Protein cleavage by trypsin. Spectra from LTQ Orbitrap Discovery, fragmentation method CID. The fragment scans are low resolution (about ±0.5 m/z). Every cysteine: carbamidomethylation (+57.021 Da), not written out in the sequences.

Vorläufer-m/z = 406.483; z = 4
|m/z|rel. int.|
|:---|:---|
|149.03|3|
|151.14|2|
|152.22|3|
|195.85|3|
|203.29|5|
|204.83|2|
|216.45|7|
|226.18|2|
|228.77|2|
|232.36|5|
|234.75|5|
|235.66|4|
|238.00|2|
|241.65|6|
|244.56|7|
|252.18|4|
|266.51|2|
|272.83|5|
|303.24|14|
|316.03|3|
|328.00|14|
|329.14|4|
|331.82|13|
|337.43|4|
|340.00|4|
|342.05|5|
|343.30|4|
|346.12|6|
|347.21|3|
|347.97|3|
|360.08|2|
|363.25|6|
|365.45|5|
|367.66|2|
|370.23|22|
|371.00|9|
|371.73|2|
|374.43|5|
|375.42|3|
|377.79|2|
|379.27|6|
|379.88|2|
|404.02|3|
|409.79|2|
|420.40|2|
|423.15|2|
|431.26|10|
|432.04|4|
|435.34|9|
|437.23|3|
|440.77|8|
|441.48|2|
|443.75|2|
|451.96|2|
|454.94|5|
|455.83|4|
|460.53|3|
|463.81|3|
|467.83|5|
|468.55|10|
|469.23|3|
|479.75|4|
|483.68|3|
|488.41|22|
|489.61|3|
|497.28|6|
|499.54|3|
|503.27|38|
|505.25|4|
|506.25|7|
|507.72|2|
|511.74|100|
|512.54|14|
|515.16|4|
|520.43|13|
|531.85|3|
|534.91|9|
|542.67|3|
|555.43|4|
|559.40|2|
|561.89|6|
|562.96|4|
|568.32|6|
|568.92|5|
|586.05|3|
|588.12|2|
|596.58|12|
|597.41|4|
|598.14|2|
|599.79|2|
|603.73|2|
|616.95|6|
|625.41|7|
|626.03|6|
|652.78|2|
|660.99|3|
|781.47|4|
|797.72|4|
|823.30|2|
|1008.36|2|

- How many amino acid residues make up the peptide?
  16 residues.

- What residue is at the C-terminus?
  R, that is, arginine.

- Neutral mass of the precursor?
  It comes to 1621.903 Da, via (m/z − 1.00728) × 4.

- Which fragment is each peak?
  303.24 y3, 431.26 y5, 488.41 y6, 503.27 b9-H2O++ or b9-NH3++, 511.74 b9++

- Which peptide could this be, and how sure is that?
  * KLPKSEPQNLGGAAGR - secure

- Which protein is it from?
  Ras-related protein Rab-5B (Rab5b, P61021), residues 180 to 195.

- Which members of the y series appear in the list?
  y3, y5 and y6.

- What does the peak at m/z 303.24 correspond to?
  m/z 303.24: y3, the last 3 residues (AGR), charge 1+.

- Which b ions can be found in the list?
  b9.